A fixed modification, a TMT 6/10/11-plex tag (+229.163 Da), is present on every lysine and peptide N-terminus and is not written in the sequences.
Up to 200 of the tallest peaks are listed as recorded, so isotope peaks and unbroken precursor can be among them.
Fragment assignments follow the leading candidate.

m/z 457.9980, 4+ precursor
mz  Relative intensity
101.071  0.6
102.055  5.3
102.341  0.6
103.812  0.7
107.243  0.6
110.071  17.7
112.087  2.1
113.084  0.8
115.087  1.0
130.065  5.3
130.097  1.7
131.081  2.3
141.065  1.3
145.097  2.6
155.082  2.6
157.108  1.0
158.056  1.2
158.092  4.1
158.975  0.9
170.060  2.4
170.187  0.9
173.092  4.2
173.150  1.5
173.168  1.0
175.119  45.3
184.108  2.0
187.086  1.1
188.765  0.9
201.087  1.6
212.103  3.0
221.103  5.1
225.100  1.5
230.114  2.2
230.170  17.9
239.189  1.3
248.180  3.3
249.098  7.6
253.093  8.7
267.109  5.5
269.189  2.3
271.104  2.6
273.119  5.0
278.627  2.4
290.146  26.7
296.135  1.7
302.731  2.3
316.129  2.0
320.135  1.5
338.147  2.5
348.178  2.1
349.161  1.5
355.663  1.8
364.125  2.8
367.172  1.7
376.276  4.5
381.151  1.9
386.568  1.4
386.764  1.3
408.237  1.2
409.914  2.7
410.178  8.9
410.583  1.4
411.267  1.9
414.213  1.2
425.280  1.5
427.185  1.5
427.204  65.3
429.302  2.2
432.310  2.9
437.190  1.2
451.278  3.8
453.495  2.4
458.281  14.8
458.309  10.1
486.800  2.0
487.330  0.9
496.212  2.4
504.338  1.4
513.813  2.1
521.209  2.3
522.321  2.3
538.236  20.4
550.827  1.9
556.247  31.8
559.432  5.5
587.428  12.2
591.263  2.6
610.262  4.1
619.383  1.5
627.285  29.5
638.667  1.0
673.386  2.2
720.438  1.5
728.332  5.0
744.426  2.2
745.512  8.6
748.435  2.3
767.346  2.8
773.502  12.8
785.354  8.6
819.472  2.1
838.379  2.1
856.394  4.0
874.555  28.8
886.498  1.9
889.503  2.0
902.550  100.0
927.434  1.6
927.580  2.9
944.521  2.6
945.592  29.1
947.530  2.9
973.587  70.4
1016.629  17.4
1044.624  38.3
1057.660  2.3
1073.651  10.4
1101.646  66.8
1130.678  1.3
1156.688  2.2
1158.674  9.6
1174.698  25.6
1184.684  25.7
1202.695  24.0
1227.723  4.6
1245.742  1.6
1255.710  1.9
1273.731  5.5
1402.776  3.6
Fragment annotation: 175.12 y(1) | 290.15 y(2) | 427.20 y(3) | 556.25 y(4) | 278.63 y(4)(2+) | 627.29 y(5) | 728.33 y(6) | 785.35 y(7) | 856.39 y(8) | 927.43 y(9) | 587.43 b(1) | 773.50 b(2) | 902.55 b(3) | 973.59 b(4) | 1044.62 b(5) | 1101.65 b(6) | 1202.70 b(7) | 1273.73 b(8) | 1402.78 b(9) | 157.11 y(1)-18 | 158.09 y(1)-17 | 273.12 y(2)-17 | 410.18 y(3)-17 | 538.24 y(4)-18 | 610.26 y(5)-17 | 355.66 y(6)-18(2+) | 767.35 y(7)-18 | 838.38 y(8)-18 | 513.81 b(5)-18(2+) | 1184.68 b(7)-18 | 1255.71 b(8)-18 | 559.43 a(1) | 745.51 a(2) | 874.56 a(3) | 945.59 a(4) | 1016.63 a(5) | 1073.65 a(6) | 1174.70 a(7) | 1245.74 a(8) | 453.50 precursor-18(4+) | 145.10 internal TA-28 | 155.08 internal TA-18 | 173.09 internal TA | 201.09 internal EA | 212.10 internal AGT-18 | 225.10 internal HD-28 | 230.11 internal AGT | 249.10 internal EH-18 | 253.09 internal HD | 267.11 internal EH | 316.13 internal WE | 320.14 internal AEH-18 | 338.15 internal AEH | 102.06 imm E | 110.07 imm H | 112.09 imm R-17 | 230.17 whole tag
Rank 1: KWEAAGTAEHDR
Est. probability: 99%
Elemental formula: C74[13C]8H127N21[15N]2O24 | Monoisotopic mass: 1827.9633 Da | Error: -0.2 ppm | Share of listed intensity explained: 83% | Cleavages seen: 11 of 11 | Observed mass: 1827.963 Da

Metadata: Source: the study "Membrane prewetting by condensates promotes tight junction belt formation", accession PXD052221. The sample material stems from Canis lupus familiaris. Conditions of this sample: strain: MDCK-II. Cleavage enzyme: trypsin. Acquisition instrument: Orbitrap Fusion Lumos.